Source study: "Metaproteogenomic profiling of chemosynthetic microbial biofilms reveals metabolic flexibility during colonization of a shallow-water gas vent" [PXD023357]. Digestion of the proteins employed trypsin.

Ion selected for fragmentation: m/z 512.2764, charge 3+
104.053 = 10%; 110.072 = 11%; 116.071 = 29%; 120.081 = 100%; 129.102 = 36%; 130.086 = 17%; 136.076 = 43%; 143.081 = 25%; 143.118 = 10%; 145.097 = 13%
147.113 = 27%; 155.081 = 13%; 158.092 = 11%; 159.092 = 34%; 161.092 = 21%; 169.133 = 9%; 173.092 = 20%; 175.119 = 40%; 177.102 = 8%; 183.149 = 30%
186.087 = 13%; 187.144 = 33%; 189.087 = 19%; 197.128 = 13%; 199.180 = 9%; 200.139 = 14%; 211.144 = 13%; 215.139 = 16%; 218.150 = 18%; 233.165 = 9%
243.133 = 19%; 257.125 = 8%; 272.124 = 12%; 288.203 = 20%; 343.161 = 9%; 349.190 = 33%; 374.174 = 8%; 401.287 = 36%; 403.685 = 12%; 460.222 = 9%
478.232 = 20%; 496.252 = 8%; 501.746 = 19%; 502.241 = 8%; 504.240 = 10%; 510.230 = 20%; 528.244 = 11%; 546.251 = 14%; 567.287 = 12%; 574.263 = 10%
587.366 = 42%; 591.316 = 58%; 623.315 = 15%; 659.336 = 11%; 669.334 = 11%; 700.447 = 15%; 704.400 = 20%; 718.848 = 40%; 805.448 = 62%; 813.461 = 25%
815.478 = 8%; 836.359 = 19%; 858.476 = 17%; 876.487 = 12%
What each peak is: 147.113 (y1 +K) | 218.150 (y2 +A) | 349.190 (y3 +M) | 478.232 (y4 +E) | 591.316 (y5 +L) | 704.400 (y6 +I) | 805.448 (y7 +T) | 876.487 (y8 +A) | 189.087 (b2 +ST) | 546.251 (b6) | 659.336 (b7 +L) | 129.102 (y1-H2O) | 130.086 (y1-NH3) | 200.139 (y2-H2O) | 460.222 (y4-H2O) | 858.476 (y8-H2O) | 272.124 (b3-H2O) | 343.161 (b4-H2O) | 528.244 (b6-H2O) | 161.092 (a2) | 257.125 (int. AAN) | 374.174 (int. LEM) | 104.053 (immonium M)
First choice: STTAANLATILEMAK (99%)
Mods: none | Formula: C65H115N17O23S | Calculated mass: 1533.8072 Da | Precursor mass error: +0.1 ppm | Matched intensity: 35% | Bonds covered: 10 of 14 | Measured neutral mass: 1533.807 Da | Order taken from the database: S1-T2, T3-N6